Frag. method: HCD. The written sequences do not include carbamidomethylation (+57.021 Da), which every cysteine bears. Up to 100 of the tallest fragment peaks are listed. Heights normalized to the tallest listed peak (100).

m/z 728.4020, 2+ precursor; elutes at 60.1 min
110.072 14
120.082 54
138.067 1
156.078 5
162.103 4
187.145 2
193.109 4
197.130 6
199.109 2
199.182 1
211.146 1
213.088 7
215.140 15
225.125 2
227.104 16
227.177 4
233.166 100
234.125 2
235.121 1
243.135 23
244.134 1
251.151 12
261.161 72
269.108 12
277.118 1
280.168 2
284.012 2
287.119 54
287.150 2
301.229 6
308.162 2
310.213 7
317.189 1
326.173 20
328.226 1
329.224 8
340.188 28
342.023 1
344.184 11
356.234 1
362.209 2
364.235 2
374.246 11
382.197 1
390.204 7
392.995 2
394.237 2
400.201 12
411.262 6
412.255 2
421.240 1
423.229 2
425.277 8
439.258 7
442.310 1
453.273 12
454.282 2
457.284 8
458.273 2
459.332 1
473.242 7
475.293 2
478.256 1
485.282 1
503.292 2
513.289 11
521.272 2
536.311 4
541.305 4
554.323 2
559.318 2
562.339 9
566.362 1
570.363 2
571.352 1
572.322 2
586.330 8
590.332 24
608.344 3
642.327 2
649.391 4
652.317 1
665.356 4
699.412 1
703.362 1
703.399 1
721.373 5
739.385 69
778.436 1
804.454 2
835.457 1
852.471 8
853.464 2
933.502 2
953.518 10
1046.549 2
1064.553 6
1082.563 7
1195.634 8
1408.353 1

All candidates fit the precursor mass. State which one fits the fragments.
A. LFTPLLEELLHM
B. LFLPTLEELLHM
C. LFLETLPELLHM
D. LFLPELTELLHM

(C)

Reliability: 99%
Fragment ions: {"y2+": 287.119, "y3+": 400.201, "y4+": 513.289, "y5+": 642.327, "y6+": 739.385, "y7+": 852.471, "y8+": 953.518, "y9+": 1082.563, "y10+": 1195.634, "b2+": 261.161, "b3+": 374.246, "b4+": 503.292, "y2-H2O+": 269.108, "y6-H2O+": 721.373, "y9-H2O+": 1064.553, "b3-H2O+": 356.234, "b4-H2O+": 485.282, "b5-H2O+": 586.330, "b6-H2O+": 699.412, "a2+": 233.166, "a4+": 475.293, "int. TL-CO": 187.145, "int. TL-H2O": 197.130, "int. PE-CO": 199.109, "int. LL-CO": 199.182, "int. LP": 211.146, "int. TL": 215.140, "int. LE-H2O": 225.125, "int. PE": 227.104, "int. LL": 227.177, "int. LE": 243.135, "int. LH": 251.151, "int. LET-H2O": 326.173, "int. LPE": 340.188, "int. LET": 344.184, "int. LLH": 364.235, "int. FLE": 390.204, "int. LPEL": 453.273, "int. PELLH": 590.332, "Imm-H": 110.072, "Imm-F": 120.082}